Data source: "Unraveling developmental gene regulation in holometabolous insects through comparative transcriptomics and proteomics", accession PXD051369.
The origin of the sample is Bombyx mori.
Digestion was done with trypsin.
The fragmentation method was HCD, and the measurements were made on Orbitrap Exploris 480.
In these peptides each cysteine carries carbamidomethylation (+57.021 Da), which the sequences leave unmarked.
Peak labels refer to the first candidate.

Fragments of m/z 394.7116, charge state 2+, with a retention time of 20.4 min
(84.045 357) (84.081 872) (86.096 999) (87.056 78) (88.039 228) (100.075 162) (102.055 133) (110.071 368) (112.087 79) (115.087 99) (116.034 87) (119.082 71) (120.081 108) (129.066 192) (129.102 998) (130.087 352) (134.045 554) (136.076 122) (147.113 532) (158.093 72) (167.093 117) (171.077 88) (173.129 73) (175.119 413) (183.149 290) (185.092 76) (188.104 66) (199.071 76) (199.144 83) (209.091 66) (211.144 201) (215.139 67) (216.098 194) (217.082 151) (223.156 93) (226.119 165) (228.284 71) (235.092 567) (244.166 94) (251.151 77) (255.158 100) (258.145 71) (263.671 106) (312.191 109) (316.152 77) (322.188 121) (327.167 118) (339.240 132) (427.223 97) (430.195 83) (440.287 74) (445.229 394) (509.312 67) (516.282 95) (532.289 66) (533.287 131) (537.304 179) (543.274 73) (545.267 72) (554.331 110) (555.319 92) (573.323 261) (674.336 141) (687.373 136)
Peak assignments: 134.045 y1 +D; 235.092 y2 +T; 445.229 y4 +PI; 573.323 y5 +K; 687.373 y6 +N; 216.098 b2 +TN; 554.331 b5 +KPI; 116.034 y1-H2O; 217.082 y2-H2O; 427.223 y4-H2O; 555.319 y5-H2O; 199.071 b2-NH3; 327.167 b3-NH3; 537.304 b5-NH3; 188.104 a2; 312.191 internal PIT; 339.240 internal KPI; 440.287 internal KPIT; 84.081 immonium K-NH3; 86.096 immonium L/I; 87.056 immonium N; 88.039 immonium D
Candidates, best first: {"TNKPITD": "99%"}
PTMs: none | Monoisotopic mass: 787.4076 Da | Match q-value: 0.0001 | From protein: carnitine O-palmitoyltransferase (101737109, A0A8R2AIX3) | Organism: Bombyx mori | Order not fixed by the main ion series: P4-I5